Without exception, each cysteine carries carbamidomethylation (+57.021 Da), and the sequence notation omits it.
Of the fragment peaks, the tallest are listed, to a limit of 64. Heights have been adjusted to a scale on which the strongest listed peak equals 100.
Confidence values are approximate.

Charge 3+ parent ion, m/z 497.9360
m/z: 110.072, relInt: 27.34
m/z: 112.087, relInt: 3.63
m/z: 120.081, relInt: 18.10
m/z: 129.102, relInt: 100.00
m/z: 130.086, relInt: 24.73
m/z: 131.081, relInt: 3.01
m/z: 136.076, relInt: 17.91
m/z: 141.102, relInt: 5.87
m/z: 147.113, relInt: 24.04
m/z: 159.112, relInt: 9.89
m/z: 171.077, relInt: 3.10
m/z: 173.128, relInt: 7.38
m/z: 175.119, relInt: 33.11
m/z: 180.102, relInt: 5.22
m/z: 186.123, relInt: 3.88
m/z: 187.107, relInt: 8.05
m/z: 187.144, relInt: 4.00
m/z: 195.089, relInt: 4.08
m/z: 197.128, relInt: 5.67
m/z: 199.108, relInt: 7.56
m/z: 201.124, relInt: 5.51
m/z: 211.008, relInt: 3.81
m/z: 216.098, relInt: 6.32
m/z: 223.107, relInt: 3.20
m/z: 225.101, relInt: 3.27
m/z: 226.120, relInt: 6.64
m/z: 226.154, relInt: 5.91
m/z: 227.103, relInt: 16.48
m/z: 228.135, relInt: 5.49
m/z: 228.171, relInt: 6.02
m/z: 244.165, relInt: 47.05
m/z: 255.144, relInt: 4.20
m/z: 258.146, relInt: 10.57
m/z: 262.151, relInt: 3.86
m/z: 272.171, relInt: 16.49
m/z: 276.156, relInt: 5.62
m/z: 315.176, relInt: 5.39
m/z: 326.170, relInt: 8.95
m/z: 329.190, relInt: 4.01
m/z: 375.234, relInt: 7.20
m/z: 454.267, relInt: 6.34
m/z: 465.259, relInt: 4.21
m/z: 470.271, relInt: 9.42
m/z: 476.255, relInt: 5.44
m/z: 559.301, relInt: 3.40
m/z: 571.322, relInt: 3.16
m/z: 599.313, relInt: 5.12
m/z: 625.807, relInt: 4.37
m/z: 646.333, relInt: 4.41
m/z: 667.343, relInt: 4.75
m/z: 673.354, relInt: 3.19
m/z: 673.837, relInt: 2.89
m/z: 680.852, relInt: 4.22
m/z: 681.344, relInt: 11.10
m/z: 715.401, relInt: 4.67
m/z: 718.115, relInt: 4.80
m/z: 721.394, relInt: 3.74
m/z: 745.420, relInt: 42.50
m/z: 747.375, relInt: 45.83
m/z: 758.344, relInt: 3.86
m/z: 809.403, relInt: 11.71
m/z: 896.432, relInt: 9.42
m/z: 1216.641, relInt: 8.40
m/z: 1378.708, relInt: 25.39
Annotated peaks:
y(1)-18 129.102
b(6) 747.375
y(6) 745.420
y(11) 1378.708
y(1)-17 130.086
y(1) 147.113
F immonium 120.081
y(11)-17(2+) 681.344
y(2)-18 258.146
internal LRAE 470.271
b(10) 1216.641
a(2) 173.128
y(2) 276.156
b(2) 201.124
b(4) 476.255
y(10)(2+) 646.333
y(11)-18(2+) 680.852
R-17 immonium 112.087
b(11)(2+) 673.354
Peptide: LSQFRDLRAEEK
Est. probability: 0.95
Modified residues: none
Calculated monoisotopic mass: 1490.7841 Da
Error: +1.4 ppm
Intensity explained: 50%
Bonds covered: 6 of 11
Residues the ladder does not order: Q3-F4, R5-D6, L7-E10

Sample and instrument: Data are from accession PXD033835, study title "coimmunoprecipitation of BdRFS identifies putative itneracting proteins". Species: Brachypodium distachyon. The sample: material: leaf; health: healthy; extract: co-immunoprecipitation eluate, in-gel trypsin digest. The protease here was trypsin. Mass spectrometer: Q Exactive HF. Peaks come from MaxQuant's processed lists, in which most multiply charged fragments are given as 1+.